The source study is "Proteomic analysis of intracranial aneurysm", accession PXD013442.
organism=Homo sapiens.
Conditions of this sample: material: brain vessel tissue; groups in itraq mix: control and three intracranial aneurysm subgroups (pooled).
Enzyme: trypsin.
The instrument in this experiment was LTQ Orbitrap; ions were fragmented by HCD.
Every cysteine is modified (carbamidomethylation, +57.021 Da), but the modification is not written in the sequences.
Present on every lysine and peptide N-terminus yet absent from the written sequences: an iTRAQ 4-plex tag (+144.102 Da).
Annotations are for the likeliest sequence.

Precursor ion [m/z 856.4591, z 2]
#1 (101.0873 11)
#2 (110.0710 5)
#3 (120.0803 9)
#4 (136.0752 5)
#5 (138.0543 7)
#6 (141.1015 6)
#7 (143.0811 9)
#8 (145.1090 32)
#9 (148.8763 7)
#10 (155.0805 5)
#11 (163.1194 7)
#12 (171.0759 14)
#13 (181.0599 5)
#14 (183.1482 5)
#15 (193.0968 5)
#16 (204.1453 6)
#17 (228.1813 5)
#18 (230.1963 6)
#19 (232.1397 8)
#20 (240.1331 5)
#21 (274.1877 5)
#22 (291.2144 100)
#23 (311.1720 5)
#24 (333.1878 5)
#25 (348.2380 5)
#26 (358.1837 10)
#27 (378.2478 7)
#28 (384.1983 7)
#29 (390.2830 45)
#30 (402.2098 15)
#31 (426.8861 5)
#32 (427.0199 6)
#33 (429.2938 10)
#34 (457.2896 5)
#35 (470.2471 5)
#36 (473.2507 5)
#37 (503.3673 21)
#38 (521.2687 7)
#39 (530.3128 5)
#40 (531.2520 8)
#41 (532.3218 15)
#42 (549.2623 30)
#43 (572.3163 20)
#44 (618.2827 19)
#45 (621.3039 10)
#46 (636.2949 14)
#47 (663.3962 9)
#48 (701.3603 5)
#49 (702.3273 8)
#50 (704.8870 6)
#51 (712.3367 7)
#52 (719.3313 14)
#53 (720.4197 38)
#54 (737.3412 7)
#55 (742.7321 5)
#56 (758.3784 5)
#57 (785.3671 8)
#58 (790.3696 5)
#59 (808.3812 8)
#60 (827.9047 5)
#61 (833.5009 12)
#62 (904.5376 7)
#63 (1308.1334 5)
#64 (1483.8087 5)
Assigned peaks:
291.2144 → y1 +K
390.2830 → y2 +V
503.3673 → y3 +L
663.3962 → y4 +C
720.4197 → y5 +G
833.5009 → y6 +L
904.5376 → y7 +A
232.1397 → b1 +S
333.1878 → b2 +T
549.2623 → b4 +SE
636.2949 → b5 +S
737.3412 → b6 +T
808.3812 → b7 +A
274.1877 → y1-NH3
402.2098 → b3-H2O
531.2520 → b4-H2O
618.2827 → b5-H2O
719.3313 → b6-H2O
790.3696 → b7-H2O
204.1453 → a1
521.2687 → a4
143.0811 → int(AA)
145.1090 → whole tag
Leading candidate: STSESTAALGCLVK
P(correct): 0.99
Modifications: only the fixed ones | Theoretical neutral mass: 1710.9066 Da | Precursor error: -1.7 ppm | Bond coverage: 12 of 13 | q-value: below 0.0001 | Precursor neutral mass: 1710.904 Da